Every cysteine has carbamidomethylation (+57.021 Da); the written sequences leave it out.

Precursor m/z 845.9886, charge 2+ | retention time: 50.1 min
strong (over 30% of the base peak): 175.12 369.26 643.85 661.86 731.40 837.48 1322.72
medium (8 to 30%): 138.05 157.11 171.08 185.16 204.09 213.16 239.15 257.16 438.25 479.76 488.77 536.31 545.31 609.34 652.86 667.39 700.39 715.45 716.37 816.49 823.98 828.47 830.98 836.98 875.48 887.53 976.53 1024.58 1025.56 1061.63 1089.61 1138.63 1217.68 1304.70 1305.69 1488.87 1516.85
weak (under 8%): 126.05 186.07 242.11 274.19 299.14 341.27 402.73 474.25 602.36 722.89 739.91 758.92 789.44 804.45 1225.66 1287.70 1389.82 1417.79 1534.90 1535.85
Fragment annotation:
* 175.12 = y(1) +R
* 274.19 = y(2) +V
* 602.36 = y(5) +QSI
* 715.45 = y(6) +I
* 816.49 = y(7) +T
* 887.53 = y(8) +A
* 1024.58 = y(9) +H
* 1138.63 = y(10) +N
* 1225.66 = y(11) +S
* 1322.72 = y(12) +P
* 661.86 = y(12)^2
* 739.91 = y(13)^2 +R
* 789.44 = y(14)^2 +V
* 213.16 = b(2) +IV
* 369.26 = b(3) +R
* 667.39 = b(6) +PSN
* 804.45 = b(7) +H
* 402.73 = b(7)^2
* 875.48 = b(8) +A
* 438.25 = b(8)^2
* 976.53 = b(9) +T
* 488.77 = b(9)^2
* 1089.61 = b(10) +I
* 545.31 = b(10)^2
* 1217.68 = b(11) +Q
* 609.34 = b(11)^2
* 1304.70 = b(12) +S
* 652.86 = b(12)^2
* 1417.79 = b(13) +I
* 1516.85 = b(14) +V
* 758.92 = b(14)^2
* 157.11 = y(1)-H2O
* 257.16 = y(2)-NH3
* 1305.69 = y(12)-NH3
* 731.40 = y(13)-NH3^2
* 479.76 = b(9)-H2O^2
* 536.31 = b(10)-H2O^2
* 643.85 = b(12)-H2O^2
* 700.39 = b(13)-H2O^2
* 185.16 = a(2)
* 341.27 = a(3)
* 1488.87 = a(14)
* 836.98 = parent-H2O^2
* 837.48 = parent-NH3^2
* 299.14 = int PSN
Best candidate: IVRPSNHATIQSIVR (secure)
Mods: none
Chemical formula: C73H127N25O21
Explained intensity: 85%
Cleavages seen: 14 of 14
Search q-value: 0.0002
Protein's organism: Homo sapiens
Observed mass: 1689.963 Da
Order not shown by the fragments: none

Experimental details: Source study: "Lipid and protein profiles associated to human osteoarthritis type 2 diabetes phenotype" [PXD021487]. Organism of origin: Homo sapiens. Human articular cartilage from osteoarthritis patients with or without type 2 diabetes was profiled to find protein (and lipid) differences linked to the metabolic osteoarthritis/diabetes phenotype. The proteomic part uses label-free shotgun LC-MS/MS of cartilage digests. Cartilage proteins digested with trypsin; peptides trapped and separated on a PepMap C18 nano column (180 min acetonitrile gradient), Q Exactive positive mode DDA top-10; label-free quantification in Proteome Discoverer 2.2. Sample conditions: material: cartilage tissue; clinical group: osteoarthritis; extract: tryptic peptide digest. enzyme=trypsin. Mass spectrometer Q Exactive, fragmentation HCD.